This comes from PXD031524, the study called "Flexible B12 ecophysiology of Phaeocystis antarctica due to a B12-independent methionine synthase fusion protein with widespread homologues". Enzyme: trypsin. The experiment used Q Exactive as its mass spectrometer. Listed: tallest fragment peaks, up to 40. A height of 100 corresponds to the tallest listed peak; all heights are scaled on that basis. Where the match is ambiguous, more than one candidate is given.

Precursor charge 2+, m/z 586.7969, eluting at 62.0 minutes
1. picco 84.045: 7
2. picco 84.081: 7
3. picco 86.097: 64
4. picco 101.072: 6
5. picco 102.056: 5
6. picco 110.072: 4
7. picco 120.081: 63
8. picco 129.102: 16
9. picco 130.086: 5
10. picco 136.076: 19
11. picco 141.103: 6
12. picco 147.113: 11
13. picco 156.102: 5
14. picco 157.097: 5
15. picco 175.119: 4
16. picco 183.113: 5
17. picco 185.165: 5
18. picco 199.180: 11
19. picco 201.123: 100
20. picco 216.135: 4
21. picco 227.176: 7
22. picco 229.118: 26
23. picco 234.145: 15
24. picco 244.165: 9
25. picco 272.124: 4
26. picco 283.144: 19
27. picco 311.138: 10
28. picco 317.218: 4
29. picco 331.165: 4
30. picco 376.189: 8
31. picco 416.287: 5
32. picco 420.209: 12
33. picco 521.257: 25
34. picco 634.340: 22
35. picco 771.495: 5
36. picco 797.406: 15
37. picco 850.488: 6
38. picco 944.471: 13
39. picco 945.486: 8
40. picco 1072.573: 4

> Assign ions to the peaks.
a2 201.123 | L/I immonium 86.097 | F immonium 120.081 | b2 229.118 | y5 521.257 | y6 634.340 | FY-28 internal 283.144 | Y immonium 136.076 | y1-18 129.102 | y7 797.406 | y2 234.145 | y8 944.471 | y4 420.209 | y1 147.113 | FY internal 311.138 | b3 376.189 | K-17 immonium 84.081 | E-18 immonium 84.045 | y1-17 130.086 | E immonium 102.056 | y2-18 216.135

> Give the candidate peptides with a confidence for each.
DIFYITGESK
Match probability: 0.99
Other candidates: none found

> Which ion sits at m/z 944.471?
The peak at m/z 944.471 comes from y8, that is, the last 8 residues (FYITGESK), charge 1+.